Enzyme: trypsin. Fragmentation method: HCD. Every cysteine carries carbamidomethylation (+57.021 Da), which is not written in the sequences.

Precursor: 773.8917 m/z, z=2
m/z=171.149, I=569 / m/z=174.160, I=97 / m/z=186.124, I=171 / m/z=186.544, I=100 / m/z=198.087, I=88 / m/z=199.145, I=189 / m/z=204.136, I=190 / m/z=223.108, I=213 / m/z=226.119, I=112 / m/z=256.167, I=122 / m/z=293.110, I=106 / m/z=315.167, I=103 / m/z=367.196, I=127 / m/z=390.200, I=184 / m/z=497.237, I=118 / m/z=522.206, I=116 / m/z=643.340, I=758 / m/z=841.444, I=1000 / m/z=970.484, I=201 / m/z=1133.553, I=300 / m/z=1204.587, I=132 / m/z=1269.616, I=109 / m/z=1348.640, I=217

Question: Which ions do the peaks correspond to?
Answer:
  390.200 y3+ +NEK
  643.340 y6+ +PGV
  841.444 y8+ +PT
  970.484 y9+ +E
  1133.553 y10+ +Y
  1204.587 y11+ +A
  1348.640 y13+ +GS
  199.145 b2+ +VV
  256.167 b3+ +G
  171.149 a2+
  315.167 internal VGSA
  497.237 internal PGVNE

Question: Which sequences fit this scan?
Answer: VVGSAYEPTPGVNEK
Reliability: high